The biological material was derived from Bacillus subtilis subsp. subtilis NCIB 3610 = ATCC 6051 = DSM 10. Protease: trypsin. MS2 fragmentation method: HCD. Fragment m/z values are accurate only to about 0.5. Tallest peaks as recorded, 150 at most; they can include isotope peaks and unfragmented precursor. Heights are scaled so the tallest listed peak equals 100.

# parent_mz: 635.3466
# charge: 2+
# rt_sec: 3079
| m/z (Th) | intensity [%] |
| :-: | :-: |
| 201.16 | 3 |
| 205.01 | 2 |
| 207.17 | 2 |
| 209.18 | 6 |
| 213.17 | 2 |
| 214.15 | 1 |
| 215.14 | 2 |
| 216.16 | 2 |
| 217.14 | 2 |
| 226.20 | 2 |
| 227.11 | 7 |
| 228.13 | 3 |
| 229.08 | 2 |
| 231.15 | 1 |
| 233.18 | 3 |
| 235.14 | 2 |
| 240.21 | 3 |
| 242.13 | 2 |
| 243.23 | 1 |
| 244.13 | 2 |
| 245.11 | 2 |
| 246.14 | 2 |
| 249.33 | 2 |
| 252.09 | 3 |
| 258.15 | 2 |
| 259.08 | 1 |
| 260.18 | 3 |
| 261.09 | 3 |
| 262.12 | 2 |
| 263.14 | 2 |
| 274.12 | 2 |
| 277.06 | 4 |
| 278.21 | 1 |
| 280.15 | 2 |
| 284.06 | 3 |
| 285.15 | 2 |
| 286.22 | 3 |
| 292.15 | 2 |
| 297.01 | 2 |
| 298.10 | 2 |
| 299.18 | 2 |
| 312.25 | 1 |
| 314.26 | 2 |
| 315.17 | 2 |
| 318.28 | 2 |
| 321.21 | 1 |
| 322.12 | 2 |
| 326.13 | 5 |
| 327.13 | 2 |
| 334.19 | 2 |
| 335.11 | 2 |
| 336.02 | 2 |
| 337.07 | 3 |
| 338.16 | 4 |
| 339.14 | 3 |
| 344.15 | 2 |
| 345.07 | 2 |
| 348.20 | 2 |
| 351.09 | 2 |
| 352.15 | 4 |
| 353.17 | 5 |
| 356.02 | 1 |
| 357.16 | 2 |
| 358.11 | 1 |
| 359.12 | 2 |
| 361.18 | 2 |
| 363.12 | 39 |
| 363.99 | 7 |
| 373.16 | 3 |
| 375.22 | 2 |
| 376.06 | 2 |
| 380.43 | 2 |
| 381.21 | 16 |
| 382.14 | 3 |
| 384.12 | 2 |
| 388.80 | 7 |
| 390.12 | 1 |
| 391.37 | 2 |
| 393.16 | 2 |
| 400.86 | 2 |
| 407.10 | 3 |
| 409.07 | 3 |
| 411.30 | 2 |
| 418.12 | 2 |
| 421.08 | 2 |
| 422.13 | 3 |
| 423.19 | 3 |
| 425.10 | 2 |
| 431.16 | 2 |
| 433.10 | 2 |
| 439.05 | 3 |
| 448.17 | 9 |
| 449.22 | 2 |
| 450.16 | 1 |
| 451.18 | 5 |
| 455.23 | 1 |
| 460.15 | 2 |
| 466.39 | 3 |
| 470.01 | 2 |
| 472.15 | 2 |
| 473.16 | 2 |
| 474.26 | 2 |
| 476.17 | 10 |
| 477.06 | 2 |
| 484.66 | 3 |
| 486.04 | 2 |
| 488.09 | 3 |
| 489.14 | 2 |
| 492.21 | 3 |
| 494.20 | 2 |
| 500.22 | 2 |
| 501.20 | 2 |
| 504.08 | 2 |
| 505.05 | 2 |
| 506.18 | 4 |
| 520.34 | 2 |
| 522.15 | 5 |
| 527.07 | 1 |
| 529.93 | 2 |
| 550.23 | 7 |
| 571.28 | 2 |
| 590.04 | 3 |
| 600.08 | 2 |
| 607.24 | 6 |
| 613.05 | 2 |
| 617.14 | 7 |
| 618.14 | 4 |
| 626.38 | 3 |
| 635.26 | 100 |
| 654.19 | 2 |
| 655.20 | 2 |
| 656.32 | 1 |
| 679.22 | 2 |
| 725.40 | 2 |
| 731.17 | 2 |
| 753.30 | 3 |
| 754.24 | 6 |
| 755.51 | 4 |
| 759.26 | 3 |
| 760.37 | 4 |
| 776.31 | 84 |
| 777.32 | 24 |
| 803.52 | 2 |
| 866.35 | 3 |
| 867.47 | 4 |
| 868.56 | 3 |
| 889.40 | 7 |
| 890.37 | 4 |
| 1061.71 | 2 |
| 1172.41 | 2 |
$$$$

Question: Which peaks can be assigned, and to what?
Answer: a_3 (252.09), y_2 (338.16), b_4-H2O (363.12), b_4 (381.21), b_4 iso1 (382.14), y_3 (451.18), b_5-H2O (476.17), b_5-H2O iso1 (477.06), b_5 (494.20), y_4 (550.23), y_5 (679.22), y_6 (776.31), y_6 iso1 (777.32), y_7 (889.40), y_7 iso1 (890.37)

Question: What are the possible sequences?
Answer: (-17.03)-QPATIPEVLYR
Reliability: 0.99
Next best: none close

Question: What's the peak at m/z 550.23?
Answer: The peak at m/z 550.23 is the ion y_4, which here means the last 4 residues (VLYR), charge 1+.

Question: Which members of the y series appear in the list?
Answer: y2, y3, y4, y5, y6 and y7.

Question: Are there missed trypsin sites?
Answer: It has none.

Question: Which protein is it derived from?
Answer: Polyketide synthase PksJ (pksJ, P40806), residues 27 to 37.